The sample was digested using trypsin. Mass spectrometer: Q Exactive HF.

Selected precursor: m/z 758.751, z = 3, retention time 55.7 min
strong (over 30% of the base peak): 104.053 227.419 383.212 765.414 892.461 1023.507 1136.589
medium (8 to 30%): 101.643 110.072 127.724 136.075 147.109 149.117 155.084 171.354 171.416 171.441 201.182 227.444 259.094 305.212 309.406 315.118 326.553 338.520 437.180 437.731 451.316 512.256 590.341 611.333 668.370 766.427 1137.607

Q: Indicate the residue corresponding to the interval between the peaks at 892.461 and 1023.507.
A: That is a gap of 131.046, so it matches methionine (M) (residue mass 131.040).

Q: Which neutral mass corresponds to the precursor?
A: Result 2273.231 Da; calc: (m/z − 1.00728) × 3.

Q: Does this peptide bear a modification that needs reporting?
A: The answer is yes: an iTRAQ 8-plex tag on the N-terminus, carbamidomethylation on C14 and an iTRAQ 8-plex tag on K15.

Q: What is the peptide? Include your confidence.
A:
1. [iTRAQ8plex]-VADTSNMLLFIPGC[Carbamidomethyl]K[iTRAQ8plex] [very high]

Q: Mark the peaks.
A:
ion	m/z
immonium M	104.053
cleaved tag	305.212
y4^2+	383.212
y1	451.316
b3	590.341
y3	668.370
y4	765.414
b6	892.461
b7	1023.507
b8	1136.589

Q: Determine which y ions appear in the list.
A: y1, y3 and y4.

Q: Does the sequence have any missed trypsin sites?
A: Missed cleavages: none.

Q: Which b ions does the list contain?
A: b3, b6, b7 and b8.